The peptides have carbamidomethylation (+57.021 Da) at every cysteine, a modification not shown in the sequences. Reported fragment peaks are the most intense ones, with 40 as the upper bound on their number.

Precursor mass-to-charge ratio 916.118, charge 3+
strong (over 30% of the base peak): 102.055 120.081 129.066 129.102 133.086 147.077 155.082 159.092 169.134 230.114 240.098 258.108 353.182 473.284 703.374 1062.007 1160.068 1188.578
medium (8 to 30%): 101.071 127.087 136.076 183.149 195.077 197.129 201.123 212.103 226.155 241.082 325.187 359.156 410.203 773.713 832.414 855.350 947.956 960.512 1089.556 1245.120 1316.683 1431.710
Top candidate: EQLGPVTQEFWDNLEKETEGLRQ (99%)
Molecular formula: C120H184N32O42
Calculated monoisotopic mass: 2745.3246 Da
Matched intensity: 82%
Backbone bonds with an ion: 12 of 22
Protein match: Apolipoprotein A-I (APOA1, P02647)
Residues whose order the peaks leave open: E1-Q2, P5-V6, T7-W11, N13-L14, T18-E19, G20-R22
Peak identities:
- imm(Q), 101.071
- a_1, 102.055
- imm(F), 120.081
- GP-CO internal, 127.087
- y_1-H2O, 129.066
- y_1, 147.077
- GP internal, 155.082
- imm(W), 159.092
- PV-CO internal, 169.134
- PV internal, 197.129
- VT internal, 201.123
- a_2, 230.114
- b_2-H2O, 240.098
- b_2-NH3, 241.082
- b_2, 258.108
- b_3-H2O, 353.182
- TQE internal, 359.156
- b_4-H2O, 410.203
- y_4, 473.284
- y_6, 703.374
- y_7, 832.414
- y_8, 960.512
- y_17(2+), 1062.007
- y_9, 1089.556
- y_19(2+), 1160.068
- y_20(2+), 1188.578
- y_21(2+), 1245.120
- y_11, 1316.683
- y_12, 1431.710

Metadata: Biological source: Homo sapiens. Experimental condition: material: plasma; extract: strong anion exchange eluate, 0.4 M NaCl, chondroitinase ABC; method: Q Exactive, HCD. Fragmented using HCD.